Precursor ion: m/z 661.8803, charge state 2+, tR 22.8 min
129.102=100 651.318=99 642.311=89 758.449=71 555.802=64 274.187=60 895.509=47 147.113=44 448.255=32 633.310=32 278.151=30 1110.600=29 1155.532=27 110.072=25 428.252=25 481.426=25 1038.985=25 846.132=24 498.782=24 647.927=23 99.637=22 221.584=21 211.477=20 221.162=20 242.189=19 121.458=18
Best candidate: IVNTHGIKGEVR
Certainty: very likely
Modifications: none; Elemental formula: C57H99N19O17; Precursor mass error: -0.4 ppm; Explained intensity: 37%; Backbone bonds with an ion: 5 of 11; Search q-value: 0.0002; Residues whose order the peaks leave open: I1-V2, G6-E10, V11-R12
Interpreted peaks: 110.072: immonium H | 274.187: y2 | 428.252: b4 | 448.255: y8^2 | 498.782: y9^2 | 555.802: y10^2 | 758.449: y7 | 895.509: y8 | 1110.600: y10

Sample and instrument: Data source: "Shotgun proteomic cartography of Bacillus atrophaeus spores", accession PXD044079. The sample was prepared from Bacillus atrophaeus ATCC 9372. Sample details: strain: ATCC 9372; material: spores; extract: SDS-PAGE single band, trypsin digest. Enzymatic digestion was performed using trypsin. The experiment used Q Exactive HF as its mass spectrometer.